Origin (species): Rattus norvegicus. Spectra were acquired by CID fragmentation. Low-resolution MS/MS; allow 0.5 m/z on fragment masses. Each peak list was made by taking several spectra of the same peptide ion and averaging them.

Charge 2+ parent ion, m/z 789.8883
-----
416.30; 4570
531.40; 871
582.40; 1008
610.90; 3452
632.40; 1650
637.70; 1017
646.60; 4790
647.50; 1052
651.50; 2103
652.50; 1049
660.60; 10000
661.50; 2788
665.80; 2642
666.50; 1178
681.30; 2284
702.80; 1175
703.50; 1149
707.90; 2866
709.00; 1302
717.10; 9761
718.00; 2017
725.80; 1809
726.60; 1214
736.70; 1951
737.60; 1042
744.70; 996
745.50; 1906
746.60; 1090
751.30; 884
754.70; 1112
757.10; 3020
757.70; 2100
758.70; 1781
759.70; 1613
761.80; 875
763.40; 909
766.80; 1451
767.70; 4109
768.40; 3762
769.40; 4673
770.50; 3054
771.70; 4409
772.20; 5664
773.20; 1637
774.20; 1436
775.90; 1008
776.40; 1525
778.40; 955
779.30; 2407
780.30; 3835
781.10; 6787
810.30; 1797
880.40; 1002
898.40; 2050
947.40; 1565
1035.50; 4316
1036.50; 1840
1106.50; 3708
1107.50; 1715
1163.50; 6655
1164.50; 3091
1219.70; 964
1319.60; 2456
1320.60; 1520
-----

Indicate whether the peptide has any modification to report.
Reportable modification: yes; carbamidomethylation on C2.

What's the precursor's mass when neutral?
Applying (m/z − 1.00728) × 2 yields 1577.762 Da.

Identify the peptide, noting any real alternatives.
AC(cam)QIAHEHTDGVIK (99%)

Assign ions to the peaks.
416.30 is y4; 531.40 is y5; 582.40 is b10 2+; 632.40 is y6; 681.30 is b6; 717.10 is b13 2+; 769.40 is y7; 781.10 is precursor-H2O 2+; 810.30 is b7; 880.40 is y8-H2O; 898.40 is y8; 947.40 is b8; 1035.50 is y9; 1036.50 is y9 isotope; 1106.50 is y10; 1107.50 is y10 isotope; 1163.50 is b10; 1164.50 is b10 isotope; 1219.70 is y11; 1319.60 is b12; 1320.60 is b12 isotope

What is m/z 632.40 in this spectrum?
For m/z 632.40, the assignment is y6: the last 6 residues (TDGVIK), charge 1+.

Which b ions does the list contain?
b6, b7, b8, b10, b12 and b13.

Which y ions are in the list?
y4, y5, y6, y7, y8, y9, y10 and y11.